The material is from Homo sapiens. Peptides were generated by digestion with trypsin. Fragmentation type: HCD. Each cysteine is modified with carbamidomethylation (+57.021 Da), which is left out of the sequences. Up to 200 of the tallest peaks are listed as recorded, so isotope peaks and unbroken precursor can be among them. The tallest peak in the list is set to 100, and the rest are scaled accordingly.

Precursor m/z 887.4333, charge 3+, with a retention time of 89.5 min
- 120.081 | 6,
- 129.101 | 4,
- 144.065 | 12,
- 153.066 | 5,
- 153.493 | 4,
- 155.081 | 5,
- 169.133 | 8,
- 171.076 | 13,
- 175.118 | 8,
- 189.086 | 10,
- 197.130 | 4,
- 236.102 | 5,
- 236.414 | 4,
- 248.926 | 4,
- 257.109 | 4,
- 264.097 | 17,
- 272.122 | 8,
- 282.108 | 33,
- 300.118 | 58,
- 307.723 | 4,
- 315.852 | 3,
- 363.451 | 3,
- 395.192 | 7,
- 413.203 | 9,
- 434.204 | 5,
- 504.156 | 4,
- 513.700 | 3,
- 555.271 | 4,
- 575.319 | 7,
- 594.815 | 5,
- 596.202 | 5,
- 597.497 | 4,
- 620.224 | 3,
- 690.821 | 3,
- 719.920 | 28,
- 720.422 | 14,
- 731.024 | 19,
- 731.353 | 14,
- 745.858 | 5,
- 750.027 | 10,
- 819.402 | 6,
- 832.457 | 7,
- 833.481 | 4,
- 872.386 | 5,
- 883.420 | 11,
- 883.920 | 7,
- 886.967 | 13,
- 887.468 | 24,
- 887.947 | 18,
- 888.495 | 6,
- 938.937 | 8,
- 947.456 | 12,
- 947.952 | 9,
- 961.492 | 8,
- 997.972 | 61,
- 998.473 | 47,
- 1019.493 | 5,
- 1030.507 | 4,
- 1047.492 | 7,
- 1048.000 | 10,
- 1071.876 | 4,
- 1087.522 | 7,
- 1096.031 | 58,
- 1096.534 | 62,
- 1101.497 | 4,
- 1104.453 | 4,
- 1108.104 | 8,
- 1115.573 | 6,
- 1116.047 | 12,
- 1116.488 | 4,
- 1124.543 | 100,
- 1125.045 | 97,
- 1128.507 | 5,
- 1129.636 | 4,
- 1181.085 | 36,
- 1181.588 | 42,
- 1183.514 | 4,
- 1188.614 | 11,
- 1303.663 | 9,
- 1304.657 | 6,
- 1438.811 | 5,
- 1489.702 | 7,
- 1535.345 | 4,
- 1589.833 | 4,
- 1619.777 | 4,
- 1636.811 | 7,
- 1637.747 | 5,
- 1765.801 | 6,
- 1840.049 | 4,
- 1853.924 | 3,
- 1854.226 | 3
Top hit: (ac)-EQLGPVTQEFWDNLEKETEGLR, very high
Elemental formula: C117H178N30O41 | Calculated monoisotopic mass: 2659.2766 Da | Protein: Apolipoprotein A-I (APOA1, P02647) | Organism: Homo sapiens | Measured neutral mass: 2659.278 Da
Fragment ions: 175.118 = y1, 575.319 = y5, 832.457 = y7, 961.492 = y8, 1188.614 = y10, 594.815 = y10^2, 1303.663 = y11, 1489.702 = y12, 1636.811 = y13, 1765.801 = y14, 883.420 = y14^2, 947.456 = y15^2, 997.972 = y16^2, 1047.492 = y17^2, 1096.031 = y18^2, 1124.543 = y19^2, 750.027 = y19^3, 1181.085 = y20^2, 300.118 = b2, 413.203 = b3, 1619.777 = y13-NH3, 938.937 = y15-NH3^2, 1087.522 = y18-NH3^2, 1116.047 = y19-NH3^2, 282.108 = b2-H2O, 395.192 = b3-H2O, 144.065 = a1, 272.122 = a2, 155.081 = GP internal, 169.133 = PV-CO internal, 197.130 = PV internal, 120.081 = Imm-F, 883.920 = y14^2 isotope, 947.952 = y15^2 isotope, 998.473 = y16^2 isotope, 1048.000 = y17^2 isotope, 1096.534 = y18^2 isotope, 1125.045 = y19^2 isotope, 1181.588 = y20^2 isotope, 1304.657 = y11 isotope